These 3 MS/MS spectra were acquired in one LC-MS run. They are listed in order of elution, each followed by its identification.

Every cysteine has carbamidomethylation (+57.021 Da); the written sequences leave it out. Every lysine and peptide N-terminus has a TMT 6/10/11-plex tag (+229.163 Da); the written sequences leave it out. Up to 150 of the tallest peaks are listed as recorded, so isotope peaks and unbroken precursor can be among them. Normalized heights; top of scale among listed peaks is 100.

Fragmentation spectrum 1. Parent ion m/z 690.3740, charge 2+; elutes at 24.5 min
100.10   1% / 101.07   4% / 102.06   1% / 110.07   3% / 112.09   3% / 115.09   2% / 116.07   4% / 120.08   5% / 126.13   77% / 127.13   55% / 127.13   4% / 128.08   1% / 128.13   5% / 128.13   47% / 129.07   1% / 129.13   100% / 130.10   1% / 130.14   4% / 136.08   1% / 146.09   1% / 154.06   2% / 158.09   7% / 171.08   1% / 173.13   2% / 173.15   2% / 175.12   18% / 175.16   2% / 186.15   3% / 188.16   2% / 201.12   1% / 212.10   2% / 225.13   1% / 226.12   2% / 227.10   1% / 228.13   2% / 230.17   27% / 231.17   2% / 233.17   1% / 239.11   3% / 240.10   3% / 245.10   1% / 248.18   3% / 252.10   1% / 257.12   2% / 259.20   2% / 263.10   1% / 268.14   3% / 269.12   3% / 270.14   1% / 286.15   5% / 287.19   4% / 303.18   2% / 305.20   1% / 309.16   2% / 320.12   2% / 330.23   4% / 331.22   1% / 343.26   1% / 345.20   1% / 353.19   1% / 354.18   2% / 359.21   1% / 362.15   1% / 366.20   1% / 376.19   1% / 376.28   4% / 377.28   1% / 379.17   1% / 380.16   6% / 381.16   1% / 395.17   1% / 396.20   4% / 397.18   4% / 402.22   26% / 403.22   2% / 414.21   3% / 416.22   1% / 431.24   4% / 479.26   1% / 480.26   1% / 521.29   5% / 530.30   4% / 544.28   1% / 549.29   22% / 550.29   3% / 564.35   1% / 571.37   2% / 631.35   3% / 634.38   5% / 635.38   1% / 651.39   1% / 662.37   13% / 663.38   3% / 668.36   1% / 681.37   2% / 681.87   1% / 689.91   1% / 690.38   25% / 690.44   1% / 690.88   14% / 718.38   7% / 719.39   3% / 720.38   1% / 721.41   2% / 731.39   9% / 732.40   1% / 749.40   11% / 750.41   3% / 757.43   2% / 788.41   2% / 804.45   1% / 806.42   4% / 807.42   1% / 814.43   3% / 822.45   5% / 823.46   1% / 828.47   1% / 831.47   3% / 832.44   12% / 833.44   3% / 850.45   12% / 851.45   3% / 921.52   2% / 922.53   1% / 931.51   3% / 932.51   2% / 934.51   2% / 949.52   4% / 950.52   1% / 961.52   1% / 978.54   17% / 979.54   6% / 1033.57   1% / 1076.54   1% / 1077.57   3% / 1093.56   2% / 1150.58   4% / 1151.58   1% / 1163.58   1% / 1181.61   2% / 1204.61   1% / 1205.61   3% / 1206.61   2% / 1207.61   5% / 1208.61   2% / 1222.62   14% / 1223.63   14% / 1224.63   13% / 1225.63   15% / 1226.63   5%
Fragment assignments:
y1 +R: 175.12
y2 +Q: 303.18
y3 +Q: 431.24
y4 +V: 530.30
y5 +T: 631.35
y6 +S: 718.38
y7 +I: 831.47
y8 +F: 978.54
y9 +D: 1093.56
b1 +G: 287.19
b2 +D: 402.22
b3 +F: 549.29
b4 +I: 662.37
b5 +S: 749.40
b6 +T: 850.45
b7 +V: 949.52
b8 +Q: 1077.57
y1-NH3: 158.09
y2-NH3: 286.15
y3-NH3: 414.21
y9-NH3: 1076.54
b5-H2O: 731.39
b6-H2O: 832.44
b7-H2O: 931.51
a1: 259.20
a3: 521.29
a4: 634.38
a5: 721.41
a6: 822.45
a7: 921.52
parent-H2O(2+): 681.37
parent(2+): 690.38
int IS-CO: 173.13
int IS: 201.12
int VQ: 228.13
int QQ: 257.12
int DF: 263.10
int DFI: 376.19
int STVQ: 416.22
imm. Q: 101.07
imm. R-NH3: 112.09
imm. F: 120.08
whole tag: 230.17
reporter ion: 126.13
reporter ion: 127.13
reporter ion: 127.13
reporter ion: 128.13
reporter ion: 128.13
reporter ion: 129.13
reporter ion: 130.14
whole tag M+1: 231.17
b2 M+1: 403.22
b3 M+1: 550.29
a4 M+1: 635.38
b4 M+1: 663.38
parent-H2O(2+) M+1: 681.87
parent(2+) M+1: 690.88
y6 M+1: 719.39
b5-H2O M+1: 732.40
b5 M+1: 750.41
a6 M+1: 823.46
b6-H2O M+1: 833.44
b6 M+1: 851.45
a7 M+1: 922.53
b7-H2O M+1: 932.51
b7 M+1: 950.52
y8 M+1: 979.54
First choice: GDFISTVQQR
Confidence: 99%
Molecular formula: C57[13C]4H99N16[15N]O19 | Monoisotopic mass: 1378.7408 Da | Precursor error: -5.3 ppm | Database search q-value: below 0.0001

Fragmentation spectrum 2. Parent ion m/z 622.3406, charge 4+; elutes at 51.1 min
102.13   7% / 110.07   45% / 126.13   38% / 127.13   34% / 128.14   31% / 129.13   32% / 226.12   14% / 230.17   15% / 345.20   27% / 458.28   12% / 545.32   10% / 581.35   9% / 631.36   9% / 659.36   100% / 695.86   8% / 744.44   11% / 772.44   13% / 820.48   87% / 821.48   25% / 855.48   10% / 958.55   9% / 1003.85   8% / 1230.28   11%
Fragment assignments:
y5: 581.35
y8 +PAA: 820.48
b1 +D: 345.20
b2 +L: 458.28
b3 +S: 545.32
b4 +N: 659.36
b5 +L: 772.44
b6-H2O: 855.48
a4: 631.36
a5: 744.44
int PQ: 226.12
imm. H: 110.07
whole tag: 230.17
reporter ion: 126.13
reporter ion: 127.13
reporter ion: 128.14
reporter ion: 129.13
y8 M+1: 821.48
First choice: DLSNLTINFGPQHPAAHGVLR
Confidence: 90%
Molecular formula: C108[13C]4H177N32[15N]O31 | Monoisotopic mass: 2485.3393 Da | Precursor error: -2.4 ppm | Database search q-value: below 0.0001

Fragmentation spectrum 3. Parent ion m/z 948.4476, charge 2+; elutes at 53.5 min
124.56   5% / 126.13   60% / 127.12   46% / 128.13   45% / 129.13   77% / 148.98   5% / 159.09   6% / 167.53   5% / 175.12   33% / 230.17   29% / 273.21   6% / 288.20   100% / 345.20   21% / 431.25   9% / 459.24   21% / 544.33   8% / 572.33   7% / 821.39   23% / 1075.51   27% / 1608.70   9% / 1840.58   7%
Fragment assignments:
y1 +R: 175.12
y2 +I: 288.20
y6: 821.39
b1 +D: 345.20
b2 +N: 459.24
b3 +L: 572.33
b8: 1075.51
b12: 1608.70
a2: 431.25
a3: 544.33
imm. W: 159.09
whole tag: 230.17
reporter ion: 126.13
reporter ion: 127.12
reporter ion: 128.13
reporter ion: 129.13
First choice: DNLTTEGDWTMDIR
Confidence: 90%
Molecular formula: C77[13C]4H127N20[15N]O29S | Monoisotopic mass: 1894.8934 Da | Precursor error: -6.7 ppm | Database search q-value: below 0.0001

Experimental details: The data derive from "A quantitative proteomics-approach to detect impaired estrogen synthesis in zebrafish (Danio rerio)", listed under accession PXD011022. In terms of species, the sample is from Danio rerio. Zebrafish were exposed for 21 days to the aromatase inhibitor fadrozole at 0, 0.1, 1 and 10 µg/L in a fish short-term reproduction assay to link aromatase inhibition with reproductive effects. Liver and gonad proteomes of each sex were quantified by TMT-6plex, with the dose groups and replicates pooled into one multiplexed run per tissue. Proteins were cut into peptides with trypsin. Spectra from Q Exactive.